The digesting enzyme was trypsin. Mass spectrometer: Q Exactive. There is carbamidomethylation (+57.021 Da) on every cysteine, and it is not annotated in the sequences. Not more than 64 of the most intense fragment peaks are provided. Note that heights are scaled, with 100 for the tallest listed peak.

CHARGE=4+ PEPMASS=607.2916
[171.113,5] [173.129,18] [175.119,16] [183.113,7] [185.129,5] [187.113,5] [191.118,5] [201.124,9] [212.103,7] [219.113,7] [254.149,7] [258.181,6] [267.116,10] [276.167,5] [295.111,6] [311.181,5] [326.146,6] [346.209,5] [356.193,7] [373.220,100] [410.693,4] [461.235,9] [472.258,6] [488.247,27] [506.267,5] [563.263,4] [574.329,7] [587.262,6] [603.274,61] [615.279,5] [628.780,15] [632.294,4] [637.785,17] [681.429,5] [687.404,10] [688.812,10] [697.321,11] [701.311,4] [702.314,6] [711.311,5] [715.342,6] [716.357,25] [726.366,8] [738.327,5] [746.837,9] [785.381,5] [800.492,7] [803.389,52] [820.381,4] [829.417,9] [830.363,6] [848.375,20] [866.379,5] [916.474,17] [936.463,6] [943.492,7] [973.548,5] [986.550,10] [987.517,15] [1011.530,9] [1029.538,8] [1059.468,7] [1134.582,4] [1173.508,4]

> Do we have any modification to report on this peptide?
No, none to report.

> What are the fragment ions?
y1 175.119 | y2 276.167 | y3 373.220 | y3^2+ 187.113 | y4 488.247 | y7 803.389 | y8 916.474 | y9 987.517 | y10 1134.582 | b2 295.111 | b7 866.379 | y3-NH3 356.193 | y7-H2O 785.381 | b6-H2O 701.311 | b7-H2O 848.375 | b9-H2O 1059.468 | b10-H2O 1173.508 | b10-H2O^2+ 587.262 | b11-H2O^2+ 637.785 | b13-H2O^2+ 746.837 | a2 267.116 | internal LS-CO 173.129 | internal LS-H2O 183.113 | internal AL 185.129 | internal FA-CO 191.118 | internal LS 201.124 | internal PN 212.103 | internal FA 219.113 | internal HTS 326.146

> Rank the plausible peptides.
MYVHTSFPNNTFALDLSDPTR (confidence 99%)

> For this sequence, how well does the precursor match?
Theoretical m/z 607.2916; mass error 0.0 ppm.